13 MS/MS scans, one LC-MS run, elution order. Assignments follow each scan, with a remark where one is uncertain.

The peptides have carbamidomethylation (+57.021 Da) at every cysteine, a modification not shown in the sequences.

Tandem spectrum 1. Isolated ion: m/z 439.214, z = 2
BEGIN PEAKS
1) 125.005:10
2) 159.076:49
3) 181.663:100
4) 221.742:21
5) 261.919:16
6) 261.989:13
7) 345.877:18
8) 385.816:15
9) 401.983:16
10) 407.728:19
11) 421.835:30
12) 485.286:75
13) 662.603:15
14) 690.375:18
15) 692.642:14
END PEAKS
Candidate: ASSM(+15.99)PVNR - fairly high
Fragment matches: y4 485.29, b2 159.08

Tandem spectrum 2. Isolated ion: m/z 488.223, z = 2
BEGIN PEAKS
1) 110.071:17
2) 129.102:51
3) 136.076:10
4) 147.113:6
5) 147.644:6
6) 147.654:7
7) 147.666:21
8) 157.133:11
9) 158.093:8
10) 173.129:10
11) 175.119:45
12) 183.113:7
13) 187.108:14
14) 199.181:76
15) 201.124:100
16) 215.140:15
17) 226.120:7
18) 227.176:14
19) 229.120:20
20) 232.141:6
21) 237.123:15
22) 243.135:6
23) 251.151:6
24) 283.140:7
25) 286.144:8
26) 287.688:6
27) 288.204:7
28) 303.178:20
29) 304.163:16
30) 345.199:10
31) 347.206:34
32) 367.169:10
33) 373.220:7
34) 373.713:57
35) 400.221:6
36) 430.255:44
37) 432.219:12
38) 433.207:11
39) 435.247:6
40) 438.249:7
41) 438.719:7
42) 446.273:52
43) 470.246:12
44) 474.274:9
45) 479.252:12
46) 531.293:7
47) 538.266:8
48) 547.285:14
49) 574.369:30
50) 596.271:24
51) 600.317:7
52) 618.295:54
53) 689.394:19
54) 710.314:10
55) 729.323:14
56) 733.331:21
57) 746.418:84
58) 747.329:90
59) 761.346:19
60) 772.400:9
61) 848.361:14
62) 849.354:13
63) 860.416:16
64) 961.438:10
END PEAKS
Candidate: DVDDVAGER - fairly high
Fragment matches: y1 175.12, y7 761.35, y2 304.16, y8 860.42, a2 187.11, y4 432.22, y1-NH3 158.09, y5 531.29
Looks chimeric with: DLGDKVTAR, 2+, precursor 487.77. Ions: b2 229.12, b3 286.14, y3 347.21, y4 446.27, y5 574.37, y6 689.39, y7 746.42

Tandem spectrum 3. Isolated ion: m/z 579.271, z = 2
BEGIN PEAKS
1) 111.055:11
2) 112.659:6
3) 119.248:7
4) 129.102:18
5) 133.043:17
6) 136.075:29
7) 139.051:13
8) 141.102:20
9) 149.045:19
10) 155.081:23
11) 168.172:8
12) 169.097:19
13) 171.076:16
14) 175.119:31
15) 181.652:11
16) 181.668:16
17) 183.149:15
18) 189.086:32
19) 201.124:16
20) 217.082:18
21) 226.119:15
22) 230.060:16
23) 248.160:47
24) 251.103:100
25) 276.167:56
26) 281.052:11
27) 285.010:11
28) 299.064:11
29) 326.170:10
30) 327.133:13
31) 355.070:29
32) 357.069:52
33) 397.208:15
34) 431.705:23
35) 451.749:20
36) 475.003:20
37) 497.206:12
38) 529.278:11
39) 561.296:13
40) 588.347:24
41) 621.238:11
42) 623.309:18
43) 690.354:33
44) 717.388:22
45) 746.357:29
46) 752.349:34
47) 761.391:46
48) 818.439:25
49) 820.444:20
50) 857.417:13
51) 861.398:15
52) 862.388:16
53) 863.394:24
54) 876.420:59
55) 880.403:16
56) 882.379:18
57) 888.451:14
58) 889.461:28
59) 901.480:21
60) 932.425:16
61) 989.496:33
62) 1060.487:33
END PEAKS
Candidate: PGAADFAHDTR - fairly high
Fragment matches: y2 276.17, y10 1060.49, y1 175.12, y6 746.36, b2 155.08, b9 882.38, y8 932.43, y7 861.40, b3 226.12

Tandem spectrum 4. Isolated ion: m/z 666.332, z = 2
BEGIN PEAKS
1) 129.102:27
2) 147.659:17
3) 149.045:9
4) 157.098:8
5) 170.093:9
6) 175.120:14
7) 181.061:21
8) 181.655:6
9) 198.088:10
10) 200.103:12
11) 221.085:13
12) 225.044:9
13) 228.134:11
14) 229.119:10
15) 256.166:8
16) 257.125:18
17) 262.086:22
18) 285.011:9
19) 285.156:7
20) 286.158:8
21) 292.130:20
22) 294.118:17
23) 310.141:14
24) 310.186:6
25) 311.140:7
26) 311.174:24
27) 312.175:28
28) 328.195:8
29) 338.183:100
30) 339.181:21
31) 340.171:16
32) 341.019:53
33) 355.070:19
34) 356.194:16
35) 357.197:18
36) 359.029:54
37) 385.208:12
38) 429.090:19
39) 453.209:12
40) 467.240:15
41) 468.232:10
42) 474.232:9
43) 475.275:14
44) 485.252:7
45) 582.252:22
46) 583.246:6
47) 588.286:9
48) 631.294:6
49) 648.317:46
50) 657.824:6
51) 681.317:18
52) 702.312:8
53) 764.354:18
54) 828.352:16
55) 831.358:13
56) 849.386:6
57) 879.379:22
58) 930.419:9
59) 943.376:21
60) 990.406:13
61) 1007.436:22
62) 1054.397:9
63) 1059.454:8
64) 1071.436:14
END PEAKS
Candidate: GVVEVEEDSRGR - fairly high
Fragment matches: a2 129.10, y1 175.12, y4 475.28, y7-NH3 831.36, b4 385.21, y10 2+ 588.29, y8 2+ 474.23, b3 256.17, y6-NH3 702.31, b2 157.10, precursor-NH3 2+ 657.82
Looks chimeric with: NM(+15.99)QDM(+15.99)VEDYR, 2+, precursor 666.76. Ions: b2 262.09, y2 338.18, y3 453.21, y4 582.25, y5 681.32, y6 828.35

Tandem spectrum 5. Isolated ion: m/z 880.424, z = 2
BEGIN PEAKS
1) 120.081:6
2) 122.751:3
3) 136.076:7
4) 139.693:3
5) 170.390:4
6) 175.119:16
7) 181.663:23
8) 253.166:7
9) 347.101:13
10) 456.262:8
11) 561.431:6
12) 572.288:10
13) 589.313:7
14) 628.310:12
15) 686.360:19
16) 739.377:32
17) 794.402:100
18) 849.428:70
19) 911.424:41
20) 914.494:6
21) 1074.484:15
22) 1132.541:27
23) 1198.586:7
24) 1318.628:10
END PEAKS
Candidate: GDLRGEPADYPPPGYR - fairly high
Fragment matches: y14 2+ 794.40, y7 849.43, b9 911.42, y10 1132.54, y6 686.36, y1 175.12, b10 1074.48, b6 628.31, y12 1318.63, y5-NH3 572.29, y5 589.31, immonium Y 136.08

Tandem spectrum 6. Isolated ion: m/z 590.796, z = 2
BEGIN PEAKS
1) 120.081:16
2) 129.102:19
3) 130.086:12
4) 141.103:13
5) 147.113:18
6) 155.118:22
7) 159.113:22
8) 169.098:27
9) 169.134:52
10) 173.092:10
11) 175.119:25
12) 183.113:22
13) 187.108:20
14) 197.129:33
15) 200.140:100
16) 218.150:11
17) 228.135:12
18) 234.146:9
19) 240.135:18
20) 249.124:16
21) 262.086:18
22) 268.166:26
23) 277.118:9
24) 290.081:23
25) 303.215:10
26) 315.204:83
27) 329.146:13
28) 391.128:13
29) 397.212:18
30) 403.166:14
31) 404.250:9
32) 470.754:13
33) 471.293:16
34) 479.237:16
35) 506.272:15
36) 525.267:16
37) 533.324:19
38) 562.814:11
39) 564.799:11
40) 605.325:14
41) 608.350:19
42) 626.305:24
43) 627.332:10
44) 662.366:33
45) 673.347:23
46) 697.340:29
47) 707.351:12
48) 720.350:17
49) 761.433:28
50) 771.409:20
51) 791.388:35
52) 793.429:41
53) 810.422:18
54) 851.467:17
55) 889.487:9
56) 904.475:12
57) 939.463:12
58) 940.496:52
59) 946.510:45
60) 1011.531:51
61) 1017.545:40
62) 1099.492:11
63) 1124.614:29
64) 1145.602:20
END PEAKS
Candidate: EFIADTSEIR - fairly high
Fragment matches: y7 791.39, y1 175.12, y6 720.35, immonium F 120.08, a2 249.12, y5 605.33, y8 904.48, b2 277.12
Looks chimeric with: VSATCELAFGQHGVPAK, 3+, precursor 591.30. Ions: y1 147.11, b2 187.11, y2 218.15, y3 315.20, y5 471.29, y6 608.35, y8 793.43, y9 940.50, y10 1011.53, y11 1124.61

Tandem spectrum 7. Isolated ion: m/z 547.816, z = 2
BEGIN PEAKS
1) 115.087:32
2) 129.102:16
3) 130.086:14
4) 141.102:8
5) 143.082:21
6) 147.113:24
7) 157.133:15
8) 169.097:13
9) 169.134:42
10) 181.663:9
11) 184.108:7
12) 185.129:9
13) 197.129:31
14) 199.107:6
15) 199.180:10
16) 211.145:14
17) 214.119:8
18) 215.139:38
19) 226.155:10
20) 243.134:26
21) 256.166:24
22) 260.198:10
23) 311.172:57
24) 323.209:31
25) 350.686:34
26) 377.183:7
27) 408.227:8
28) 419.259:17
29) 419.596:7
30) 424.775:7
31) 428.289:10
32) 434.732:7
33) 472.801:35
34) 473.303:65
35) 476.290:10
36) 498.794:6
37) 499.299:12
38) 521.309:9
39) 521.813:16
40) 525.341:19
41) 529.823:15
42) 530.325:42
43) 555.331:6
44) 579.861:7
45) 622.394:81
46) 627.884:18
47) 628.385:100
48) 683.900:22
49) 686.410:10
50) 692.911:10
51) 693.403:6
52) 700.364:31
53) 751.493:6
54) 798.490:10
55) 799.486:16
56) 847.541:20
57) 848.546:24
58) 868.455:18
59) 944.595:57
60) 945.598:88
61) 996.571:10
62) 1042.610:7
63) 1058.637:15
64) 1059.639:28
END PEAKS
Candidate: LLPAPEAIDR - low
Fragment matches: y6 2+ 350.69, y6 700.36, y8 868.46, a2 199.18, y8 2+ 434.73
Looks chimeric with: AALEPVNPPKPPPAIK, 3+, precursor 546.99. Ions: b2 143.08, y1 147.11, b3 256.17, y2 260.20, y4 428.29, y5 525.34, y6 622.39, y8 847.54, y9 944.60, y10 1058.64

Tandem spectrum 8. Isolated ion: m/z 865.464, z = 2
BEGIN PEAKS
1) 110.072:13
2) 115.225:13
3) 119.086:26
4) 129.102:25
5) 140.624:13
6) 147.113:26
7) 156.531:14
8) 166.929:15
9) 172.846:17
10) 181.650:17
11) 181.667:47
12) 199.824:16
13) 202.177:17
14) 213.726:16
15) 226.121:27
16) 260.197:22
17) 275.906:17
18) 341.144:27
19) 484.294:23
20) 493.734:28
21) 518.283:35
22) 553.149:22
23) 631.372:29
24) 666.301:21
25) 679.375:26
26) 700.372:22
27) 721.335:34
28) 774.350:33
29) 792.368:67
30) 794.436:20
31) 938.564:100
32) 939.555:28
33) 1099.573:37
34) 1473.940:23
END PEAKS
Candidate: AAGPADHTAPPIIEELK - high
Fragment matches: y8 938.56, b9 792.37, b12 1099.57, y4 518.28, b8 721.34, b9-H2O 774.35, y5 631.37, b11 2+ 493.73, internal AGP 226.12, internal PPIIEE 679.38, y1 147.11, y1-H2O 129.10, y2 260.20, y15 2+ 794.44, immonium H 110.07

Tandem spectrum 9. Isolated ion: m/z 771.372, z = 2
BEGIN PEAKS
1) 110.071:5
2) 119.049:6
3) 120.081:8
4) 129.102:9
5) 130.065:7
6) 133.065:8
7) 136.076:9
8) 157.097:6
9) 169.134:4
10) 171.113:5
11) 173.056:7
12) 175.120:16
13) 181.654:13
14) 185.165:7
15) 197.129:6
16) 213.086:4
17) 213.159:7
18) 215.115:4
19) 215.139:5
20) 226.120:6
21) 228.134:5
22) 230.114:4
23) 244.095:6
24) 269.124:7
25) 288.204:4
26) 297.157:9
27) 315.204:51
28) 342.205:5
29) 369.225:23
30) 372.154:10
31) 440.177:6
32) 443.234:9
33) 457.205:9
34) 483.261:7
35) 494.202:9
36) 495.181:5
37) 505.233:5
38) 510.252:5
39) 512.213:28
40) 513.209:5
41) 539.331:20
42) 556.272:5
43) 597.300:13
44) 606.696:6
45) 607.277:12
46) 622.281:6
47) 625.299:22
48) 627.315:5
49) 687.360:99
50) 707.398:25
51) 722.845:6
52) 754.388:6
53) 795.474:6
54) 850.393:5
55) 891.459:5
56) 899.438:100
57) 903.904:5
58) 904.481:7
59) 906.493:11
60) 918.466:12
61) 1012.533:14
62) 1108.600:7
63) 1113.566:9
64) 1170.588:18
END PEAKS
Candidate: DGAGAGTIPDPFGGPGR - high
Fragment matches: y9 899.44, y7 687.36, b7-H2O 512.21, b8-H2O 625.30, y12 1170.59, y1 175.12, y10 1012.53, b5 372.15, internal PDPF 457.21, y11 1113.57, y5 443.23, immonium F 120.08, internal GGPG 269.12, b2 173.06, internal TI-H2O 197.13, b3 244.10, internal TI 215.14, internal AGT 230.11, internal PD 213.09, y2-NH3 215.12

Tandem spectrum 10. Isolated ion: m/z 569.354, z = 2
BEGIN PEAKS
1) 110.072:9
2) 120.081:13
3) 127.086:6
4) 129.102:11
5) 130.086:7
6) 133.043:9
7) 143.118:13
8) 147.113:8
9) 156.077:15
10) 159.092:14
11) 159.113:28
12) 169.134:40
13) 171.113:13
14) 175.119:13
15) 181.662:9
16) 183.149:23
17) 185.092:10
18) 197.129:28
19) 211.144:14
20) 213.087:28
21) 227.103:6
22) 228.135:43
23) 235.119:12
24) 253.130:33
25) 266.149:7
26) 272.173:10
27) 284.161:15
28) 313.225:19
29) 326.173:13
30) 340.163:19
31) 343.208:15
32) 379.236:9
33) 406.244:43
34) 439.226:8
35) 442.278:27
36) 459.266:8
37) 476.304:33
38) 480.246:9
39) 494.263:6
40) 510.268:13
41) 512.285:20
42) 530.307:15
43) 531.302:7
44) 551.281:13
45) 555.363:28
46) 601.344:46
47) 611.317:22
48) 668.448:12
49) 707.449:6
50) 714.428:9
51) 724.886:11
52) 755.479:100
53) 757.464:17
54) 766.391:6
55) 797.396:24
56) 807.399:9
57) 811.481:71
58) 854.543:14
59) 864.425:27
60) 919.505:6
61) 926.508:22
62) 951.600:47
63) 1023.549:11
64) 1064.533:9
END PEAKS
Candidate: SVPVSLLVAPR - high
Fragment matches: y7 755.48, y9 951.60, y9 2+ 476.30, y5 555.36, a2 159.11, y4 442.28, b3 284.16, y3 343.21, y8 854.54, y1 175.12, y6 668.45, y2 272.17, b3-H2O 266.15
Looks chimeric with: IPDPIAALGNR, 2+, precursor 568.83. Ions: b2 211.14, b3 326.17, y4 459.27, y5 530.31, y6 601.34, y7 714.43, y8 811.48, y9 926.51

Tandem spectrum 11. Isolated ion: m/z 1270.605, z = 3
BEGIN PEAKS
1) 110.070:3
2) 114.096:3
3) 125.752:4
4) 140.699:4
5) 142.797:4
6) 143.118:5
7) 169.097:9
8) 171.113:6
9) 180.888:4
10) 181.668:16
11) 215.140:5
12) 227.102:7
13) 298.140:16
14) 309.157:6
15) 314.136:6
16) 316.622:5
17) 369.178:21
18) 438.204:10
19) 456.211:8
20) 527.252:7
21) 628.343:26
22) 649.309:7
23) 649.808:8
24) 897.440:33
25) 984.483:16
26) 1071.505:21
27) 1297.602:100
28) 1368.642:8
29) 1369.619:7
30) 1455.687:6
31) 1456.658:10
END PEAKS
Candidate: VAVSSFGMSGTNVHAIVEEAPAEASAPESSPGDAEVGPR - low
Fragment matches: y13 1297.60, y9 897.44, y6 628.34, internal EAPA 369.18, y11 1071.51, internal EAP 298.14, y10 984.48, internal AP 169.10, y13 2+ isotope 649.81, y14 1368.64, internal PAEAS 456.21, y11-H2O 2+ 527.25, y13 2+ 649.31, internal PE 227.10, y15 1455.69, internal PES 314.14, b2 171.11, a2 143.12, immonium H 110.07

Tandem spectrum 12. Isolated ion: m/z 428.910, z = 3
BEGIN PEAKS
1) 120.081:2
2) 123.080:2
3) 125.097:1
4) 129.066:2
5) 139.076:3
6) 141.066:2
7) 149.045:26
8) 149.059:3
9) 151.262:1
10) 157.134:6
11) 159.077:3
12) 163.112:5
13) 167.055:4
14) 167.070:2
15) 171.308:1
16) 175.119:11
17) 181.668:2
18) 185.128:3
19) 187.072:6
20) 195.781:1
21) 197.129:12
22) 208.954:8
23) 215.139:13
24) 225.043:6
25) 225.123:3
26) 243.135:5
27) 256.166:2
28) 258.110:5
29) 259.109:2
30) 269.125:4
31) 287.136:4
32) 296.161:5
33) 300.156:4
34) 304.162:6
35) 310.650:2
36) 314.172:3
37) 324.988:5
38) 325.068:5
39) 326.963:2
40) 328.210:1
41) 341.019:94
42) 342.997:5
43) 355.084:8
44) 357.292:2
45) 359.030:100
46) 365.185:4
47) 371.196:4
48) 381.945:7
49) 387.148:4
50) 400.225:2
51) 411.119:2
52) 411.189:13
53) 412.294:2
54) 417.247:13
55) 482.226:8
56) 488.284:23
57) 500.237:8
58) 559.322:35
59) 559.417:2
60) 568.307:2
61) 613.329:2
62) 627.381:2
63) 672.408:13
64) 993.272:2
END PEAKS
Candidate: EIADALLAALER - high
Fragment matches: y5 559.32, y4 488.28, y6 672.41, a2 215.14, b4-H2O 411.19, y3 417.25, y1 175.12, b5-H2O 482.23, b5 500.24, y2 304.16, b3-H2O 296.16, b2 243.14, internal ADA 258.11, internal IAD 300.16, internal IADA 371.20, y2-NH3 287.14, b3 314.17, b2-H2O 225.12, y3-NH3 400.23, internal LAA 256.17

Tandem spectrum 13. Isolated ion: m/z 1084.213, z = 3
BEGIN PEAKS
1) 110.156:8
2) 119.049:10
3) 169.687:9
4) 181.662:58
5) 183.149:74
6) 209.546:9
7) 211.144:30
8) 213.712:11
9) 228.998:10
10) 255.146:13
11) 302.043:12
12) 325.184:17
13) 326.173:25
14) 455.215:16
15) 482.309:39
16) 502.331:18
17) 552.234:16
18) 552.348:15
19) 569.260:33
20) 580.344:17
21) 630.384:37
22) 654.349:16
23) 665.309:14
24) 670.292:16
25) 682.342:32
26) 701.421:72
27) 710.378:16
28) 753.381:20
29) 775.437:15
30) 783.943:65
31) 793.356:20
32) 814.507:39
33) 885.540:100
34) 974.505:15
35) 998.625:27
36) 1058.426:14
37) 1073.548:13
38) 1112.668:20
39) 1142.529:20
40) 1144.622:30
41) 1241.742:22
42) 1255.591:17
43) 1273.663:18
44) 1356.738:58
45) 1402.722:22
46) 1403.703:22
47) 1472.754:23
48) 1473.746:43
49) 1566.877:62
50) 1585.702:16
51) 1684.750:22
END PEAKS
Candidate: GGNPLFQSHMWDGSAVPIDENLAIAQELLK - fairly high
Fragment matches: y8 885.54, internal PL-CO 183.15, y6 701.42, y14 2+ 783.94, y14 1566.88, y12 1356.74, y7 814.51, y5 630.38, internal PIDEN 569.26, internal PIDENL 682.34, internal PL 211.14, y9 998.63, internal PID 326.17, b16 1684.75, y10 1112.67, b15 2+ 793.36, y4 502.33, internal PIDE 455.22, b15 1585.70, y14-NH3 2+ 775.44

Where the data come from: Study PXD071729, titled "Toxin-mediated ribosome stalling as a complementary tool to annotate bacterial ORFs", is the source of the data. Sample from Mycobacterium tuberculosis H37Rv. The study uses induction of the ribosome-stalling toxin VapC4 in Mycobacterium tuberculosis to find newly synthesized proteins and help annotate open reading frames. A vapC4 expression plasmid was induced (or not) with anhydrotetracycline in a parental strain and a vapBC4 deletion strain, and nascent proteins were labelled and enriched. Digestion: trypsin. Data acquired on Orbitrap Eclipse.